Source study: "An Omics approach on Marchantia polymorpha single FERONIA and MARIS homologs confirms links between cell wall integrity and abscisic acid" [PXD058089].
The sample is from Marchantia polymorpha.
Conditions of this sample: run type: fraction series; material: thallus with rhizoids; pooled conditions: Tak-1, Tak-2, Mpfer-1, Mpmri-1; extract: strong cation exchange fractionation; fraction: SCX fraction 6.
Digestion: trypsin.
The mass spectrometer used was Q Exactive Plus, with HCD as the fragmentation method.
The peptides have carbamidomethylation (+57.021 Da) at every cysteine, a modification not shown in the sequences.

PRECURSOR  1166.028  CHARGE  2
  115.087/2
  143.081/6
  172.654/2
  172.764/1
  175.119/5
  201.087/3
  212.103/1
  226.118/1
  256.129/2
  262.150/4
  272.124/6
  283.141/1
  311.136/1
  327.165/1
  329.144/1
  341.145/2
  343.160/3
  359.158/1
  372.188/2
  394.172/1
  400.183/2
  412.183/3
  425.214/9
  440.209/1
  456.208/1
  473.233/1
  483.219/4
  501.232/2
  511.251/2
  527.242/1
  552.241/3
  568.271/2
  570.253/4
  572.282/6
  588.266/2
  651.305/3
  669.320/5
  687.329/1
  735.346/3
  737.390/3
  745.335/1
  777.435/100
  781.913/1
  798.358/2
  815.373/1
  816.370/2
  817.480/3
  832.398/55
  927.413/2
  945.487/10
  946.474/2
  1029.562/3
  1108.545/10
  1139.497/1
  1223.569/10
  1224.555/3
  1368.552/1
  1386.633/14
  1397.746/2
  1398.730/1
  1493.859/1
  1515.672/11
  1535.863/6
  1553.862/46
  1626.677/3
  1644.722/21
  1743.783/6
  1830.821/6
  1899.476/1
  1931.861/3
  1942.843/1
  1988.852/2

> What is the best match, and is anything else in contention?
{"AAEAGTSVEEYDYLPYFYSR": "confident, 99%"}

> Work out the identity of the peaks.
115.087 → a2
143.081 → b2
175.119 → y1
201.087 → internal AE
262.150 → y2
272.124 → b3
311.136 → internal YF
329.144 → internal AEAG
343.160 → b4
359.158 → internal EAGT
372.188 → a5
400.183 → b5
425.214 → y3
473.233 → a6
483.219 → b6-H2O
501.232 → b6
570.253 → b7-H2O
572.282 → y4
588.266 → b7
669.320 → b8-H2O
687.329 → b8
735.346 → y5
798.358 → b9-H2O
815.373 → y6-NH3
816.370 → b9
832.398 → y6
927.413 → b10-H2O
945.487 → y7
1108.545 → y8
1223.569 → y9
1368.552 → b13-H2O
1386.633 → y10
1515.672 → y11
1644.722 → y12
1743.783 → y13
1830.821 → y14
1931.861 → y15

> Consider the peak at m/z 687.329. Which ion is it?
What appears at m/z 687.329 is b8, namely the first 8 residues (AAEAGTSV), charge 1+.

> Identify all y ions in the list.
y1, y2, y3, y4, y5, y6, y7, y8, y9, y10, y11, y12, y13, y14 and y15.

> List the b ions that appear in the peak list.
b2, b3, b4, b5, b6, b7, b8 and b9.

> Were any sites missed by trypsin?
The peptide contains none.